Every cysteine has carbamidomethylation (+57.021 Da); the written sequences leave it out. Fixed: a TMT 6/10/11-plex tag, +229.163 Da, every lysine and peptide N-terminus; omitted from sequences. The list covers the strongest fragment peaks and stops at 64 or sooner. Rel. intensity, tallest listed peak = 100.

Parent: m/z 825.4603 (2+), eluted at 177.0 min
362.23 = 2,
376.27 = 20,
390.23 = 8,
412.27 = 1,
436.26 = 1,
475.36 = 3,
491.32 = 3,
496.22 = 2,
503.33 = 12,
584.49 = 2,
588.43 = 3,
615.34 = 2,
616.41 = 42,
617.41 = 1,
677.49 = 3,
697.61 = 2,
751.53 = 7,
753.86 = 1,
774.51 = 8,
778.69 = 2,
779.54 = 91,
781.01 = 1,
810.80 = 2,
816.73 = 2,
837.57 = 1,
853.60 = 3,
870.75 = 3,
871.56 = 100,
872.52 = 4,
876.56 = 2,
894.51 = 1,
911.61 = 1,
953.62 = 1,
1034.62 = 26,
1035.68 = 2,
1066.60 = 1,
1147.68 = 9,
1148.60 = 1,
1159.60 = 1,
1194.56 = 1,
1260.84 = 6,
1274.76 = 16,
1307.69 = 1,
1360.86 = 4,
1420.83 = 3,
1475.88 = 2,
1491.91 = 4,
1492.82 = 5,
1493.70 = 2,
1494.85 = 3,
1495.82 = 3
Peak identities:
a1	362.23
y1	376.27
b1	390.23
a2	475.36
y2	491.32
b2	503.33
a3	588.43
b3	616.41
b3 13C	617.41
y3	677.49
a4	751.53
y4	774.51
b4	779.54
y5-H2O	853.60
y5	871.56
y5 13C	872.52
b5	876.56
y6	1034.62
y6 13C	1035.68
y7	1147.68
y7 13C	1148.60
y8	1260.84
b8	1274.76
What it could be:
1. CLLYPPWDK (0.99)
Modifications: only the fixed ones; Precursor error: +0.5 ppm; Backbone bonds with an ion: 8 of 8; Neutral mass: 1648.906 Da; Specificity: one end was not made by the enzyme; Residues the ladder does not order: none

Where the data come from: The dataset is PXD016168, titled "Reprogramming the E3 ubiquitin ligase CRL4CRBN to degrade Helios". The sample was sourced from Homo sapiens. Conditions of this sample: run type: fraction series; strain: Jurkat; material: cells; health: T-cell acute lymphoblastic leukemia cell line; time: 4 hours; tmt channels: vehicle (DMSO) x3, ALV1 1 µM, ALV2 1 µM; fraction: 13. Digestion enzyme: trypsin. Acquisition details: instrument Orbitrap Fusion Lumos, fragmentation CID. Fragments were measured at unit resolution, so match them within 0.5 m/z.